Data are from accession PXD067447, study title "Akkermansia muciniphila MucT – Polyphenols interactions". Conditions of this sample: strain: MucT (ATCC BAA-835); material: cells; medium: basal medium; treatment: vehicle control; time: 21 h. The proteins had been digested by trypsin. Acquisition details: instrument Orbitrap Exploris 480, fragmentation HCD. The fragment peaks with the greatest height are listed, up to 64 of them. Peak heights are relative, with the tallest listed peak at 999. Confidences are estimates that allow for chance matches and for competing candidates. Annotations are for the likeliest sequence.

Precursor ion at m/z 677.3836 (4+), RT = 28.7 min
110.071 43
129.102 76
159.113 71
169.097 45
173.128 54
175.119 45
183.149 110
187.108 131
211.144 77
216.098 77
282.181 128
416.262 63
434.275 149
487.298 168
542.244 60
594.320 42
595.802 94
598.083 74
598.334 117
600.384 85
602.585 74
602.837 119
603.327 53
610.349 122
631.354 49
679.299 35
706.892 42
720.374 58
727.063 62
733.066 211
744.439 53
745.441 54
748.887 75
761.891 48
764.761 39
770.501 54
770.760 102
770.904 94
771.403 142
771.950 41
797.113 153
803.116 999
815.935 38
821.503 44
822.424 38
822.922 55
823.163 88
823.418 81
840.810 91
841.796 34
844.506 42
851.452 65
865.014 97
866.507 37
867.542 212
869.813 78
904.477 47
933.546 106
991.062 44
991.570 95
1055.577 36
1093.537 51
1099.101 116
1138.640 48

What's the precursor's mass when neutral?
2705.505 Da, found by subtracting 1.00728 from the m/z and multiplying the difference by 4.

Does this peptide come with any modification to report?
No, none to report.

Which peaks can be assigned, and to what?
175.119: y1+, 416.262: y4+, 487.298: y5+, 600.384: y6+, 867.542: y9+, 434.275: y9++, 821.503: y16++, 865.014: y17++, 933.546: y18++, 991.062: y19++, 1055.577: y20++, 1099.101: y21++, 733.066: y21+++, 770.760: y22+++, 803.116: y23+++, 602.585: y23++++, 840.810: y24+++, 869.813: y25+++, 187.108: b2+, 169.097: b2-H2O+, 282.181: b3-H2O+, 823.418: b8-H2O+, 159.113: a2+, 183.149: internal LP-CO, 211.144: internal LP, 542.244: internal PLSED, 110.071: immonium H, 602.837: y23++++ isotope, 991.570: y19++ isotope

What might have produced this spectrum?
- VSLPLSEDHSVLRPAHTPGLIAAAVR	high, 99%